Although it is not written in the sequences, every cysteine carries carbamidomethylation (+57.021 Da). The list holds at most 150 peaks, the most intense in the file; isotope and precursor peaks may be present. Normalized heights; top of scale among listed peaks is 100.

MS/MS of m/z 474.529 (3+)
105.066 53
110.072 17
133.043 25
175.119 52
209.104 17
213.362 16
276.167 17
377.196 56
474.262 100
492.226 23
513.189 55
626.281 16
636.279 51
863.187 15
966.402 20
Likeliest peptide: SCAHGICGSDAMR
Confidence: almost certain, 99%
Lower-ranked matches: none close
Molecular formula: C53H88N20O20S3
Peak identities: 175.119 y1; 377.196 y3; 492.226 y4; 636.279 y6; 966.402 y9; 513.189 b5; 626.281 b6; 209.104 internal AH; 110.072 immonium H; 133.043 immonium C(cam)

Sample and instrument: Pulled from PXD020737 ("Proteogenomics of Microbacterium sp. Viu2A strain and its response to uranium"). The sample analysed here came from Microbacterium sp. Recorded for this sample: strain: Viu2A. Cleaved with trypsin. Analysis was carried out on Q Exactive HF.